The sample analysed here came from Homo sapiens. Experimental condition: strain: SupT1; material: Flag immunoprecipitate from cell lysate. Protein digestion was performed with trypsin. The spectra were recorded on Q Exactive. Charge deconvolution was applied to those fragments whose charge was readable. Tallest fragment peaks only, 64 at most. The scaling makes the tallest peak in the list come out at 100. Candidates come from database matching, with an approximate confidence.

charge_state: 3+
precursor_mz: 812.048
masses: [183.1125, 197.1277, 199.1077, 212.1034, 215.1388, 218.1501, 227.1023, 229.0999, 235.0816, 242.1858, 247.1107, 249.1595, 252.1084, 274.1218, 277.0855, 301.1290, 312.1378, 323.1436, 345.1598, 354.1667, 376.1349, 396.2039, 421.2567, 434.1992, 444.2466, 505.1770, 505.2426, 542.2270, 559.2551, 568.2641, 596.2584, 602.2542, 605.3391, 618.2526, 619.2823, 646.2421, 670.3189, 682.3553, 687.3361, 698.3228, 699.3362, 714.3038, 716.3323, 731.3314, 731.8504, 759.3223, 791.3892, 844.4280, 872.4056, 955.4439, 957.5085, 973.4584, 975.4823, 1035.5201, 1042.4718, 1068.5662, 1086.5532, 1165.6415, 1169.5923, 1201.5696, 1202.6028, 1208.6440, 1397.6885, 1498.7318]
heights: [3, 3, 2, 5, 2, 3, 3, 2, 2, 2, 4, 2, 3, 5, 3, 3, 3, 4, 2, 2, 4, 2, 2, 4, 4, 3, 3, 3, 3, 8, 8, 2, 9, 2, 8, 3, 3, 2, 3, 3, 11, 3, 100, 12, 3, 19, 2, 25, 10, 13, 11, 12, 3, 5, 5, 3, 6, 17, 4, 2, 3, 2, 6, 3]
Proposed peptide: IC(cam)ANHYITPMM(ox)ELKPNAGSDR
Reliability: 55%
Next best: IC(cam)ANHYITPM(ox)MELKPNAGSDR (prob. 45%)
The peaks do not settle the modification site.
Protein match: Ran-specific GTPase-activating protein (RANBP1, P43487)
Location: 98-118
Taxon: Homo sapiens
Fragment ions, assuming the first: 716.33 [y7] | 844.43 [y8] | 759.32 [b6] | 955.44 [b8-H2O] | 973.46 [b8] | 731.33 [a6] | 957.51 [y9] | 872.41 [b7] | 619.28 [y6] | 568.26 [a5] | 596.26 [b5] | 1397.69 [y13-CH4SO] | 1086.55 [y10] | 212.10 [int(PN)] | 274.12 [b2] | 1169.59 [y11-CH4SO] | 376.13 [int(PMM(ox))] | 434.20 [y4] | 323.14 [int(ANH)] | 698.32 [y7-H2O] | 505.24 [y5] | 277.09 [int(M(ox)E)] | 505.18 [int(PMM(ox)E)] | 1498.73 [y14-CH4SO] | 301.13 [int(HY)] | 197.13 [int(IT-H2O)] | 252.11 [int(NH)] | 242.19 [int(LK)] | 215.14 [int(IT)] | 345.16 [b3] | 602.25 [y6-NH3] | 229.10 [int(PM)] | 199.11 [int(TP)]